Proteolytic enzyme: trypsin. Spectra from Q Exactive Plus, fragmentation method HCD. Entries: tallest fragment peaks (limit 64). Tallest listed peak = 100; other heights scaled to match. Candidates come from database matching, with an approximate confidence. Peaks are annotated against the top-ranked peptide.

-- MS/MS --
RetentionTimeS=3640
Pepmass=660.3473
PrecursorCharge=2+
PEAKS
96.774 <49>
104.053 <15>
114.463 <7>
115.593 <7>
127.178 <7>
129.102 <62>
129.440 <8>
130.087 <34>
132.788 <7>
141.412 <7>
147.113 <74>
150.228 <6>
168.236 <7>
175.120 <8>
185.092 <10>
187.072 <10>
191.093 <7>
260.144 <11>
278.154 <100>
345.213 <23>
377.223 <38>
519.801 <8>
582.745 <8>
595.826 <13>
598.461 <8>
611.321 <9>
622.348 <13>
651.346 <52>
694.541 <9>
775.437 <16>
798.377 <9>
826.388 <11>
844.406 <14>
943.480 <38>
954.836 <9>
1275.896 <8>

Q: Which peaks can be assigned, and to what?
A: 147.113 (y1 +K); 278.154 (y2 +M); 377.223 (y3 +V); 775.437 (y7); 595.826 (y11^2+); 844.406 (b8); 943.480 (b9 +V); 129.102 (y1-H2O); 130.087 (y1-NH3); 260.144 (y2-H2O); 826.388 (b8-H2O); 651.346 (p-H2O^2+); 187.072 (int GE); 104.053 (imm. M)

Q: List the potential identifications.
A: ETGEKDALVVMK (99%)

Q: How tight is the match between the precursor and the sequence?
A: Calculated m/z: 660.3474; error: -0.2 ppm.

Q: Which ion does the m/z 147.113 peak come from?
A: The peak at m/z 147.113 is the ion y1, which here means the last residue (K), charge 1+.

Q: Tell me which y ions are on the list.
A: y1, y2, y3, y7 and y11.

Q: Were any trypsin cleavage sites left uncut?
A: Total missed: 1 (after K5).